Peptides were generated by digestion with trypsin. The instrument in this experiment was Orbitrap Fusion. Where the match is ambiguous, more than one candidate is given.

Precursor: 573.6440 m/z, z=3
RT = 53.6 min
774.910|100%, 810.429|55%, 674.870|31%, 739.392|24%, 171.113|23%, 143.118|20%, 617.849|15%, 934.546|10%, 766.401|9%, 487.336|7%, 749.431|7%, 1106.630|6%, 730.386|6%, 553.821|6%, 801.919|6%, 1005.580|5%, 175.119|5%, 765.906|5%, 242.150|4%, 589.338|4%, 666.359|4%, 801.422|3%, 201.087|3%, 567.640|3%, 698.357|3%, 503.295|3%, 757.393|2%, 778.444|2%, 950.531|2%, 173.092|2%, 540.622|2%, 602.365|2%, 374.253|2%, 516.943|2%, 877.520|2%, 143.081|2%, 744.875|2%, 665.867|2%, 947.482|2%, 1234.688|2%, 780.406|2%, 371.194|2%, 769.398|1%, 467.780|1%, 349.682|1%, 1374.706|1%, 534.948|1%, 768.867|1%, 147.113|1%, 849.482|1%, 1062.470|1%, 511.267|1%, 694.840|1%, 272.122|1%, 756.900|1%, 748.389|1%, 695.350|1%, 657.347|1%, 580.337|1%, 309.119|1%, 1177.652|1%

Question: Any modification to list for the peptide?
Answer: Negative.

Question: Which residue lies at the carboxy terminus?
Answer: Arginine, R.

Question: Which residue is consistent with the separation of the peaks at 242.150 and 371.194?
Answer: With a residue mass of 129.043, glutamate (E) matches the gap of 129.044.

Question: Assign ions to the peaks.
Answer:
175.119	y1 +R
374.253	y3 +AK
487.336	y4 +L
602.365	y5 +D
749.431	y6 +F
877.520	y7 +K
934.546	y8 +G
467.780	y8²⁺
1005.580	y9 +A
503.295	y9²⁺
1106.630	y10 +T
553.821	y10²⁺
589.338	y11²⁺ +A
1234.688	y12 +G
617.849	y12²⁺
674.870	y13²⁺ +N
739.392	y14²⁺ +E
774.910	y15²⁺ +A
516.943	y15³⁺
810.429	y16²⁺ +A
540.622	y16³⁺
171.113	b2 +VA
242.150	b3 +A
371.194	b4 +E
580.337	y11-H2O²⁺
665.867	y13-H2O²⁺
666.359	y13-NH3²⁺
730.386	y14-H2O²⁺
765.906	y15-H2O²⁺
766.401	y15-NH3²⁺
801.422	y16-H2O²⁺
801.919	y16-NH3²⁺
143.118	a2
567.640	precursor-H2O³⁺
143.081	int. AA
173.092	int. AT
201.087	int. AE
272.122	int. AAE

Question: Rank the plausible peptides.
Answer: VAAENGATAGKFDLAKR
Est. probability: 99%
Competing matches: none